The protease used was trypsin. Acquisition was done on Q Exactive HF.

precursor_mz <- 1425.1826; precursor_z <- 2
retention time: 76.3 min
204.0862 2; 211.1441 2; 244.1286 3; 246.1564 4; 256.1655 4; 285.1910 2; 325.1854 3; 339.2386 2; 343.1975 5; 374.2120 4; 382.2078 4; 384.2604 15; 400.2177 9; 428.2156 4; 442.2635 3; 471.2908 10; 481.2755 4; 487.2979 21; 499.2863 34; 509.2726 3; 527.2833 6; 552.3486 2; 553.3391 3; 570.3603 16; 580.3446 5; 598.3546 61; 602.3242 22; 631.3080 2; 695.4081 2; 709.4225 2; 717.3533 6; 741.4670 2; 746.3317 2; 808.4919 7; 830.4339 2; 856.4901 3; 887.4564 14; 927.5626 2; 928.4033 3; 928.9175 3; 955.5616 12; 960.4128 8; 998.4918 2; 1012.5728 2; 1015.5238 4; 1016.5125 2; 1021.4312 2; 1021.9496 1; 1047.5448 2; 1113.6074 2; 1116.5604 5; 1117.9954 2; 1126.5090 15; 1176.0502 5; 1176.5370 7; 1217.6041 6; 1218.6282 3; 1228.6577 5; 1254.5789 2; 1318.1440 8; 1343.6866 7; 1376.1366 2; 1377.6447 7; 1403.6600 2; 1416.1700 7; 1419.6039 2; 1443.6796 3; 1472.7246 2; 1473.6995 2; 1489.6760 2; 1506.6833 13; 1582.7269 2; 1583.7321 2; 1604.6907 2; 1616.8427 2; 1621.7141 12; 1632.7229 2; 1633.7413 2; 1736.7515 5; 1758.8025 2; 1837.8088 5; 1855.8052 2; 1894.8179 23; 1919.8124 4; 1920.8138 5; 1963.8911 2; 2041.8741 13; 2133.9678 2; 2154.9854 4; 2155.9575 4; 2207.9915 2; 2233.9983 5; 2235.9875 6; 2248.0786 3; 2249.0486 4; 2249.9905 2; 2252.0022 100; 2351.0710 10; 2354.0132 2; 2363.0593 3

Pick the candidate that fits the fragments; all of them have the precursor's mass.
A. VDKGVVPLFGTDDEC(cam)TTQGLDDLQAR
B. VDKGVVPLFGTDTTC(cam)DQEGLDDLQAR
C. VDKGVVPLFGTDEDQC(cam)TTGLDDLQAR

Choice A, VDKGVVPLFGTDDEC(cam)TTQGLDDLQAR. Count of matched b and y ions: 36 for A, 32 for B and 32 for C.

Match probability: 99%
Peak labels: internal PL 211.1441; internal DK 244.1286; y2 246.1564; internal GVV 256.1655; internal KGV 285.1910; b3-18 325.1854; b3 343.1975; y3 374.2120; b4-18 382.2078; internal KGVV 384.2604; b4 400.2177; internal DLQA 428.2156; a5 471.2908; b5-18 481.2755; y4 487.2979; b5 499.2863; a6 570.3603; b6-18 580.3446; b6 598.3546; y5 602.3242; internal PLFGTD 631.3080; b7 695.4081; y6 717.3533; b8 808.4919; y7 830.4339; y8 887.4564; a9 927.5626; b9 955.5616; y9-17 998.4918; b10 1012.5728; y9 1015.5238; y18^2+ 1021.4312; y10 1116.5604; y20-17^2+ 1117.9954; y20^2+ 1126.5090; y21^2+ 1176.0502; y11 1217.6041; b12 1228.6577; y24^2+ 1318.1440; b13 1343.6866; y12 1377.6447; parent-18^2+ 1416.1700; b14 1472.7246; y13-17 1489.6760; y13 1506.6833; y14-17 1604.6907; y14 1621.7141; y15 1736.7515; y16 1837.8088; y17 1894.8179; y18 2041.8741; y19 2154.9854; y20-18 2233.9983; y20 2252.0022; y21 2351.0710; b22 2363.0593